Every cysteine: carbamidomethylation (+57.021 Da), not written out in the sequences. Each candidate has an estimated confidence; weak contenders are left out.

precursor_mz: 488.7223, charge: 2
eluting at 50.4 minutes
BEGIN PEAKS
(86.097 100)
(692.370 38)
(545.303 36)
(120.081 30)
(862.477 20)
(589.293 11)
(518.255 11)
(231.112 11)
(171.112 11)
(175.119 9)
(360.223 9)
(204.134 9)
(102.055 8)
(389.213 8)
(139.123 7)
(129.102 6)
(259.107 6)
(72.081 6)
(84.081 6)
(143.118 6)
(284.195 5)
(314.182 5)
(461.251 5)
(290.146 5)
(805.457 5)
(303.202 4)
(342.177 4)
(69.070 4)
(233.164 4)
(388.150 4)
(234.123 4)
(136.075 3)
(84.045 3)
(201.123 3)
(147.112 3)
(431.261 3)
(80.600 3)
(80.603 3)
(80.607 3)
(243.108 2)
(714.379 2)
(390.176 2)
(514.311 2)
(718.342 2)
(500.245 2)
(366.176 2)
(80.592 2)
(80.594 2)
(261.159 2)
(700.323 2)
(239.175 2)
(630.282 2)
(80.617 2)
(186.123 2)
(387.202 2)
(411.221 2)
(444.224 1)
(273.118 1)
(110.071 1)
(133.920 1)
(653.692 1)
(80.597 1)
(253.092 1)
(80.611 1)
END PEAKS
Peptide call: (-17.03)-QFEAEVDR
Confidence: very strong
Chemical formula: C42H61N11O16 | Calculated mass: 975.4298 Da | Share of listed intensity explained: 26% | Neutral mass: 975.430 Da | Order taken from the database: Q1-F2
Annotated peaks:
mz,ion
175.119,y1
290.146,y2
389.213,y3
518.255,y4
589.293,y5
259.107,b2
388.150,b3
273.118,y2-NH3
500.245,y4-H2O
700.323,y6-H2O
84.045,a1
231.112,a2
72.081,immonium V
102.055,immonium E
120.081,immonium F

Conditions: The material is from Schistosoma mansoni. Sample details: material: esophageal fragment of adult worm; time: adult, 45 days after mouse infection. Digestion: trypsin. The experiment used Q Exactive HF as its mass spectrometer.